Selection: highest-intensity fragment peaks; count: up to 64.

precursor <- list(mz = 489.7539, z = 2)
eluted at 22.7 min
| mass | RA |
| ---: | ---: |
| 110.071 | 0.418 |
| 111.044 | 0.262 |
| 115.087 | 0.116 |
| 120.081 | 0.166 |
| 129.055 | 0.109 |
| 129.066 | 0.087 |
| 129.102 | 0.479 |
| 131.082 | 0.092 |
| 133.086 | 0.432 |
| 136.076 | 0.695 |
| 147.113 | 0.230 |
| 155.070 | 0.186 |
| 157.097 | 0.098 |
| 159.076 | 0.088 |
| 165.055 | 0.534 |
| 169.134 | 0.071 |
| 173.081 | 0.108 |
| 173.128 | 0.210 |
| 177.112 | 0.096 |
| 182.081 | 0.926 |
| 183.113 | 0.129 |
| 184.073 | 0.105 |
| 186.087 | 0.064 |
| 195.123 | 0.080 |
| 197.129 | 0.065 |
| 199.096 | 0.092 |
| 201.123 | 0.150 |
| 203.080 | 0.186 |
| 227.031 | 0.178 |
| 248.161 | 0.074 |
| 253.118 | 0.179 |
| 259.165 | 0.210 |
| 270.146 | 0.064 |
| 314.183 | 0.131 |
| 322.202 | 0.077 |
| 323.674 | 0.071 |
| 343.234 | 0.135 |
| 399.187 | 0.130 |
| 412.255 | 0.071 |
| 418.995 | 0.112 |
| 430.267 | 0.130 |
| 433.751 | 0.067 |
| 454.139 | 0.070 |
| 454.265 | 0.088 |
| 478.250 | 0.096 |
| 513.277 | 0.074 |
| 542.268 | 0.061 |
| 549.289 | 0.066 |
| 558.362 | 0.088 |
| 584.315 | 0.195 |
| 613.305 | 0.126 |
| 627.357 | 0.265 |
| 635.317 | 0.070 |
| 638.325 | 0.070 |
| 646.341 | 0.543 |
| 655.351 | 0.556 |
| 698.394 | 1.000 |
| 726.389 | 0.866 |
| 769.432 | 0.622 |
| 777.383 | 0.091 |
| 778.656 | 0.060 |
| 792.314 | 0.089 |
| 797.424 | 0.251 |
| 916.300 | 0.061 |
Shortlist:
- LQRDAAAAY (almost certain, 99%)
Monoisotopic mass: 977.4930 Da
Share of listed intensity explained: 43%
Cleavages seen: 5 of 8
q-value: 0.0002
Neutral mass: 977.493 Da
Order not fixed by the main ion series: L1-D4
Annotated peaks: 698.394 [a7]; 182.081 [y1]; 726.389 [b7]; 136.076 [imm. Y]; 769.432 [a8]; 655.351 [b6]; 627.357 [a6]; 797.424 [b8]; 584.315 [b5]; 253.118 [y2]; 513.277 [b4]; 638.325 [b6-17]
Another precursor seems to contribute: VTMPATETK, 2+, precursor 489.25. Ions: 147.113 [y1]; 201.123 [b2]; 248.161 [y2]; 478.250 [y4]; 549.289 [y5]; 646.341 [y6]; 777.383 [y7]

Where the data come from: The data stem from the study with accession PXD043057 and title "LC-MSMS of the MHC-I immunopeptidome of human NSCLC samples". The sample was obtained from Homo sapiens. Sample details: material: lung tumor tissue; clinical group: non-small cell lung carcinoma; extract: MHC class I immunoprecipitation (W6/32), eluted peptides. Digestion enzyme: none used. Run on orbitrap.